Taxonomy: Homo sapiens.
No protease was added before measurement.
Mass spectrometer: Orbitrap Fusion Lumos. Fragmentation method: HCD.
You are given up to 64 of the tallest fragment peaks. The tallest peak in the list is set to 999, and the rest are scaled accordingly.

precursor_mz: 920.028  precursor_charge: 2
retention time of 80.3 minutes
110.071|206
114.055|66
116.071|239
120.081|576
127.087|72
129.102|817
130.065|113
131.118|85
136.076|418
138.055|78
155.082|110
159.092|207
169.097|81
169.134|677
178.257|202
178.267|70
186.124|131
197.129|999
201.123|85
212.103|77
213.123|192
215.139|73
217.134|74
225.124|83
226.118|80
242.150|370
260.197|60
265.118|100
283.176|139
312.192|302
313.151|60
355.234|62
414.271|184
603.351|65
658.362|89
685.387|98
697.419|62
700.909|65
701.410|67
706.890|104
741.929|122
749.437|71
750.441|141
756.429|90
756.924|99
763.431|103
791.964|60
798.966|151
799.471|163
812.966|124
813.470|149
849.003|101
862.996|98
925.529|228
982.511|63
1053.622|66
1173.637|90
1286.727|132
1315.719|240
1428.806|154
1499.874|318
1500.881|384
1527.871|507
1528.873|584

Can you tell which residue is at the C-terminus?
P (proline).

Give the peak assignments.
116.07 = y1; 120.08 = Imm-F; 159.09 = Imm-W; 197.13 = y2-H2O; 215.14 = y2; 225.12 = b2-NH3; 242.15 = b2; 312.19 = y3; 355.23 = b3; 658.36 = b10^2+; 697.42 = b5; 812.97 = b13^2+; 813.47 = b13^2+ isotope; 925.53 = b7; 1053.62 = b8; 1315.72 = b10; 1428.81 = b11; 1499.87 = a12; 1500.88 = a12 isotope; 1527.87 = b12; 1528.87 = b12 isotope

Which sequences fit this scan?
LQIWRVEKFDLVPVP
How sure: 99%
Alternative assignments: -

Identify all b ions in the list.
b2, b3, b5, b7, b8, b10, b11, b12 and b13.